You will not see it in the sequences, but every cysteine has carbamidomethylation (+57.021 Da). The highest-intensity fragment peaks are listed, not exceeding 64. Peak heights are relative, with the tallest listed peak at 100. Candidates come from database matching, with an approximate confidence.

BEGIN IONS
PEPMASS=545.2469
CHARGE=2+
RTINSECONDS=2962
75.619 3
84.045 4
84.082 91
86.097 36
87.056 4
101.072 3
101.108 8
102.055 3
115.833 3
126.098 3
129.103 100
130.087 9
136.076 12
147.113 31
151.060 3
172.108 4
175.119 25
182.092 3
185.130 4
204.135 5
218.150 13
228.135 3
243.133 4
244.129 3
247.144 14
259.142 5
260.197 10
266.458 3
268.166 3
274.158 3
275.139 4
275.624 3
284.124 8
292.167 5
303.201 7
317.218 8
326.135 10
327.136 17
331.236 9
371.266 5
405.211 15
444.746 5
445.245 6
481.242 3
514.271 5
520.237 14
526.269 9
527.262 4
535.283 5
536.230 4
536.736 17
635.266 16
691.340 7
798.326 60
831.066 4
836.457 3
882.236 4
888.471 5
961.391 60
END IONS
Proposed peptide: KYYDDTER
Probability: 99%
Modifications: none
Monoisotopic mass: 1088.4775 Da
Share of listed intensity explained: 46%
Bond coverage: 6 of 7
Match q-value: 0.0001
Protein's organism: Saccharomyces cerevisiae
Residues the ladder does not order: T6-E7
Matched peaks: imm(K-NH3) (84.082) | y(7) (961.391) | y(6) (798.326) | y(1) (175.119) | p-NH3 2+ (536.736) | y(5) (635.266) | y(3) (405.211) | y(4) (520.237) | imm(Y) (136.076) | a(1) (101.108) | b(2) (292.167) | imm(E-H2O) (84.045) | b(2)-NH3 (275.139) | imm(E) (102.055) | b(2)-H2O (274.158)

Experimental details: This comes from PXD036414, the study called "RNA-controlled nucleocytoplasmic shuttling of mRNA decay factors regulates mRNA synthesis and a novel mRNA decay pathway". The sample under study is from Saccharomyces cerevisiae. Experimental condition: treatment: anti-FLAG pull-down (bait Xrn1-FLAG); extract: SDS-PAGE in-gel tryptic digest. The proteins underwent trypsin digestion. Measured on Q Exactive (HCD).